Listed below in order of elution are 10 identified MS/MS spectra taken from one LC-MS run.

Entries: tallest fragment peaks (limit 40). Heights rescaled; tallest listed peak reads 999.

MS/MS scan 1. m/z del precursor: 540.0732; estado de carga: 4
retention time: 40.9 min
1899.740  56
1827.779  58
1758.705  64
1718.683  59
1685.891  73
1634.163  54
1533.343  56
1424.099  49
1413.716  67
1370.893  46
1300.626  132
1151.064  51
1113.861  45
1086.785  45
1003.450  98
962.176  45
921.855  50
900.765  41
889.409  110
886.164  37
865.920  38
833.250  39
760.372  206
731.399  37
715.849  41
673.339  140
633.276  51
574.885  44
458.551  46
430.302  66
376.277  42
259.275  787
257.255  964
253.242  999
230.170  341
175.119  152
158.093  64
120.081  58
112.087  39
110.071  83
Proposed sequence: [+229.1629]-K[+229.1629]LPK[+229.1629]NESGGAGQQR (confidence 90%)
Precursor error: +0.1 ppm
Order not fixed by the main ion series: K1-K4, G8-Q13
Fragment ions:
Imm-R-NH3	112.087
y1-NH3	158.093
y1	175.119
cleaved tag	230.170
y7	673.339
y8	760.372
y9	889.409
y10	1003.450

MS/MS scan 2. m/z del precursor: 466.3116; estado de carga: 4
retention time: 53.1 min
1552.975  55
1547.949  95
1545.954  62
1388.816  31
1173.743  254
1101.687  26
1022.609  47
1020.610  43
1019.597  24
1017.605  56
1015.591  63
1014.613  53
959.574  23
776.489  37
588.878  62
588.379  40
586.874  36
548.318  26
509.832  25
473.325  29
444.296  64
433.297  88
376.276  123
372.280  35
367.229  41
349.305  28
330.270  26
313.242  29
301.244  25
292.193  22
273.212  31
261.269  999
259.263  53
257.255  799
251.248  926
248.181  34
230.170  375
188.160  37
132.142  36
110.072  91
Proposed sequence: [+229.1629]-K[+229.1629]AATEAVK[+229.1629]K[+229.1629] (confidence 90%)
Precursor error: +0.0 ppm
Order not fixed by the main ion series: K1-E5, A6-K8
Fragment ions:
cleaved tag	230.170
y1	376.276
b5	959.574

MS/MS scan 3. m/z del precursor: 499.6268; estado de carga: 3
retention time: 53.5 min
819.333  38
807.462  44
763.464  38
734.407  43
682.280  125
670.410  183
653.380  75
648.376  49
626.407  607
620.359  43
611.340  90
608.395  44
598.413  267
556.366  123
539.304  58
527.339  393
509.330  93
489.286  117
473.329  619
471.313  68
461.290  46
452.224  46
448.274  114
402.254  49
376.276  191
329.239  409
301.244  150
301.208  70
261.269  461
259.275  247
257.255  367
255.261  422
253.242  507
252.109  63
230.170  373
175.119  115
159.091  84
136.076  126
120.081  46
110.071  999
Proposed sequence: [+229.1629]-VPTVHNM[+15.9949]PK[+229.1629] (confidence 99%)
Precursor error: -0.1 ppm
Order not fixed by the main ion series: P2-T3
Fragment ions:
Imm-H	110.071
cleaved tag	230.170
int(HN)	252.109
a1	301.244
b1	329.239
y1	376.276
y2	473.329
b3-H2O	509.330
b3	527.339
y3-CH4SO	556.366
a4	598.413
b4-H2O	608.395
y3	620.359
b4	626.407
y4-CH4SO	670.410
y4	734.407
b5	763.464
Further peaks fit a co-eluting peptide: [+229.1629]-ATSWHDDYNR, 3+, precursor 498.57. Ions: y1 175.119, b2 402.254, y3 452.224, b3 489.286, y5 682.280, y6 819.333

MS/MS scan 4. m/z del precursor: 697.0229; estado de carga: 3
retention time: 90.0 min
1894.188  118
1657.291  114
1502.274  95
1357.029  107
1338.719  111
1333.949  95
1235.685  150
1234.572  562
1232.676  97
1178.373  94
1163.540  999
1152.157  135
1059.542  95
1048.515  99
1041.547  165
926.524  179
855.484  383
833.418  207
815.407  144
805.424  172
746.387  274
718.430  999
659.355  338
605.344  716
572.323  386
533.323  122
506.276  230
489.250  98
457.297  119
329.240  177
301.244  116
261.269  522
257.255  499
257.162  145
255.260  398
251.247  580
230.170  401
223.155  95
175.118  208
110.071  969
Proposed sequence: [+229.1629]-VQDSSSTNDAHLVTMVR (confidence 99%)
Precursor error: -0.2 ppm
Order not fixed by the main ion series: T7-N8, T14-V16
Fragment ions:
Imm-H	110.071
y1	175.118
cleaved tag	230.170
y2-NH3	257.162
a1	301.244
b1	329.240
b2	457.297
y4-NH3	489.250
y4	506.276
b3	572.323
y5	605.344
b4	659.355
y6	718.430
b5	746.387
a6	805.424
b6-H2O	815.407
b6	833.418
y7	855.484
y8	926.524
y9	1041.547
b8	1048.515
b9	1163.540
b10	1234.572

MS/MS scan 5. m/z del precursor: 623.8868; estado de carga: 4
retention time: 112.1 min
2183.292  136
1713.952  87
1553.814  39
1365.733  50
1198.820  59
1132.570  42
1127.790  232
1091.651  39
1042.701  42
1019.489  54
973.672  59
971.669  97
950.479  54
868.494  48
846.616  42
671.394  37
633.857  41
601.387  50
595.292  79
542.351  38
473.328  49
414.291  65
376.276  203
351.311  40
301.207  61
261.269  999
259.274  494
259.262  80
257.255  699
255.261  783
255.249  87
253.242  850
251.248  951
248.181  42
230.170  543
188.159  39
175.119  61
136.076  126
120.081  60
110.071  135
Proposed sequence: [+229.1629]-SYDK[+229.1629]DNIAPAIIK[+229.1629]K[+229.1629] (confidence 90%)
Precursor error: -0.2 ppm
Order not fixed by the main ion series: S1-D3, K4-I7, P9-I11, I12-K13
Fragment ions:
Imm-Y	136.076
cleaved tag	230.170
y1	376.276
b3	595.292
y3	846.616
y6	1127.790
y7	1198.820
b8	1365.733

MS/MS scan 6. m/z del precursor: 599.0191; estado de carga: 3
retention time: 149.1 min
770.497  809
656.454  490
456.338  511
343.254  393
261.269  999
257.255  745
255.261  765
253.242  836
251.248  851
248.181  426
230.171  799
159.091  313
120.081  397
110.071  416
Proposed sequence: [+229.1629]-IIISNIPYEM[+15.9949]K[+229.1629] (confidence 90%)
Precursor error: -0.7 ppm
Order not fixed by the main ion series: I3-S4, I6-K11
Fragment ions:
cleaved tag	230.171
b1	343.254
b2	456.338
b4	656.454
b5	770.497

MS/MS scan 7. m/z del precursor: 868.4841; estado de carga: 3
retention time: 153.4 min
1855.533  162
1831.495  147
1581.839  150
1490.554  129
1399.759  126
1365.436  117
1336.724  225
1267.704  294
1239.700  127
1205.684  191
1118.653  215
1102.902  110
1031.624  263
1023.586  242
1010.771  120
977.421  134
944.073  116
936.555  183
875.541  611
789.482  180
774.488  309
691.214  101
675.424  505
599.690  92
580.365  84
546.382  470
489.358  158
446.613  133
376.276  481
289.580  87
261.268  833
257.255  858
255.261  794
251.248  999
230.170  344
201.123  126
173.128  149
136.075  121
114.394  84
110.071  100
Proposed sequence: [+229.1629]-SK[+229.1629]DFSPFMSSGVTVEGIK[+229.1629] (confidence 99%)
Precursor error: +0.8 ppm
Order not fixed by the main ion series: S1-D3, P6-F7, G11-V12
Fragment ions:
int(VT-CO)	173.128
int(VT)	201.123
cleaved tag	230.170
y1	376.276
y2	489.358
y3	546.382
y4	675.424
y5	774.488
b3	789.482
y6	875.541
b4	936.555
b5	1023.586
y8	1031.624
y9	1118.653
y10	1205.684
b7	1267.704
y11	1336.724

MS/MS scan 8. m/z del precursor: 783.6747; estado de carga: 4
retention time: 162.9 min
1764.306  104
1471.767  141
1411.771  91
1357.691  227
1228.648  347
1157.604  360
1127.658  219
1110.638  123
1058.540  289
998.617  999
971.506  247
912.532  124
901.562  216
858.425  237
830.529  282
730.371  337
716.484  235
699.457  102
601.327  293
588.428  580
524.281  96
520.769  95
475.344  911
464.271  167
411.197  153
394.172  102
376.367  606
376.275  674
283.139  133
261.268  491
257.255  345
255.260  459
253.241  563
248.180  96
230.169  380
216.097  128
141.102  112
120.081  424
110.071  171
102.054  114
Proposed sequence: [+229.1629]-AYHEQLSVAEITNATFEPANQLVK[+229.1629] (confidence 99%)
Precursor error: -0.2 ppm
Order not fixed by the main ion series: A1-Y2, I11-F16
Fragment ions:
Imm-E	102.054
Imm-H	110.071
Imm-F	120.081
int(TN)	216.097
cleaved tag	230.169
int(PAN)	283.139
y1	376.275
int(PANQ)	411.197
b2	464.271
y2	475.344
b7-H2O++	520.769
int(PANQL)	524.281
y3	588.428
b3	601.327
y4-NH3	699.457
y4	716.484
b4	730.371
y5	830.529
b5	858.425
y6	901.562
b6	971.506
y7	998.617
b7	1058.540
y8-NH3	1110.638
y8	1127.658
b8	1157.604
b9	1228.648
b10	1357.691

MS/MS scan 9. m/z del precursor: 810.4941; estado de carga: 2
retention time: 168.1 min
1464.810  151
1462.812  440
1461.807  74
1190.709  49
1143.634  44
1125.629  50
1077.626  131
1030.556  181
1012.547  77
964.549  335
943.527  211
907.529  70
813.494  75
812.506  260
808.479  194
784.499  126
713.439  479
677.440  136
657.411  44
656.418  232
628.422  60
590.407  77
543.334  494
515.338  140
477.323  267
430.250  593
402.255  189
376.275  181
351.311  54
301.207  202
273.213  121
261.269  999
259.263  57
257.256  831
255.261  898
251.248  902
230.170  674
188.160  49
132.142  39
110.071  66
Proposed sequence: [+229.1629]-AELLGVMSITK[+229.1629] (confidence 99%)
Precursor error: +0.2 ppm
Order not fixed by the main ion series: none
Fragment ions:
cleaved tag	230.170
a1	273.213
b1	301.207
y1	376.275
a2	402.255
b2	430.250
y2	477.323
a3	515.338
b3	543.334
y3	590.407
a4	628.422
b4	656.418
y4	677.440
b5	713.439
y5	808.479
b6	812.506

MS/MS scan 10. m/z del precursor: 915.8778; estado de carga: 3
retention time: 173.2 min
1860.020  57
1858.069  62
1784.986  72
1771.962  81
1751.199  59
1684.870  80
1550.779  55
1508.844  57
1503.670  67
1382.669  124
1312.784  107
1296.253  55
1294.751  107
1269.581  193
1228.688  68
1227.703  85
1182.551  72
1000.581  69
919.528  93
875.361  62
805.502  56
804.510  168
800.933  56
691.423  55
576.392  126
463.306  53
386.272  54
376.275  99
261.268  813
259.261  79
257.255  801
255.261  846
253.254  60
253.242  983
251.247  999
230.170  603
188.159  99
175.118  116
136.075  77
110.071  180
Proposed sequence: [+229.1629]-RLEMQIINLK[+229.1629]EDLDLSK[+229.1629] (confidence 90%)
Precursor error: +1.3 ppm
Order not fixed by the main ion series: L2-I6, I7-N8, L9-E11
Fragment ions:
cleaved tag	230.170
y1	376.275
b1	386.272
y2	463.306
y3	576.392
y4	691.423
y5	804.510
y6	919.528
b6	1000.581
b8	1227.703

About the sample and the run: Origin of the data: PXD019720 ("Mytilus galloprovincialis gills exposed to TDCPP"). The sample was prepared from Mytilus galloprovincialis. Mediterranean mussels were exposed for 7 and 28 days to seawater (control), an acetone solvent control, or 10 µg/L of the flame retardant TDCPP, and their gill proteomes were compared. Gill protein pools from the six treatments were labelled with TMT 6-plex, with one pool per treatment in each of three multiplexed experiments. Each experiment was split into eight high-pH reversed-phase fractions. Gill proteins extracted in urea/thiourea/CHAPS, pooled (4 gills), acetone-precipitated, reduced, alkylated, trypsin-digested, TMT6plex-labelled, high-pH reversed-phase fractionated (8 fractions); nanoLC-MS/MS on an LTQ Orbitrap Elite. Recorded for this sample: run type: fraction series; material: gills; mixed conditions: control, solvent control (acetone) and TDCPP 10 µg/L at 7 and 28 days; extract: high pH reversed-phase peptide fraction; fraction: fraction 7. Enzyme: trypsin. Spectra were acquired on LTQ Orbitrap Elite.